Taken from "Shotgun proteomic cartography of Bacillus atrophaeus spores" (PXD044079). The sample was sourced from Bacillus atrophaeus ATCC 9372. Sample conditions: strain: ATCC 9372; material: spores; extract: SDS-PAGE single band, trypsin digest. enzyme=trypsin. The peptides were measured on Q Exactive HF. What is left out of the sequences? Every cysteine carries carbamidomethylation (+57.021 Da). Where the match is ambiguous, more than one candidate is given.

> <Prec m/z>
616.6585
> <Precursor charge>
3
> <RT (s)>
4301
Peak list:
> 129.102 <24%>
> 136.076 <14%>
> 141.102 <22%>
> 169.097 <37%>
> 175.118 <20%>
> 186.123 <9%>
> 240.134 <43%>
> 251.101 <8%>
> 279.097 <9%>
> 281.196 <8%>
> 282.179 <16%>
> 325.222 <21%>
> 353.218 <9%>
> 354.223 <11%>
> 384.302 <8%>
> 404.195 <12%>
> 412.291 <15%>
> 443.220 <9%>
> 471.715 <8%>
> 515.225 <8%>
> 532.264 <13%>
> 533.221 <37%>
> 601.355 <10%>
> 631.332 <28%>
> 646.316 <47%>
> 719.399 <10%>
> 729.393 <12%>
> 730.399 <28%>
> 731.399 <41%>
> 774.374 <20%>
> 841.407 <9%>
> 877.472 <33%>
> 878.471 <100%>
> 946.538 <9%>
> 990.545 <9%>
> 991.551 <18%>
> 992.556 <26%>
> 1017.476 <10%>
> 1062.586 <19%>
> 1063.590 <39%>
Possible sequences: {"GKLLGYSINQQIENDR": "99%"}
Mods: none
Molecular formula: C79H130N24O27
Precursor mass error: -0.0 ppm
Bond coverage: 9 of 15
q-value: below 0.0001
Protein: Global transcriptional regulator CodY (codY, A0ABM5LW92)
Position in protein: 46-61
Observed mass: 1846.954 Da
Order not fixed by the main ion series: G1-K2, G5-S7, I8-N9, N14-D15
Fragment assignments:
  646.32 y5
  533.22 y4
  169.10 b2-NH3
  141.10 b3-H2O(2+)
  175.12 y1
  774.37 y6
  282.18 b3-NH3
  412.29 b4
  136.08 Imm-Y
  404.20 y3
  719.40 b7
  186.12 b2
  946.54 b9
  443.22 SINQ internal
  281.20 b3-H2O
  515.23 y4-H2O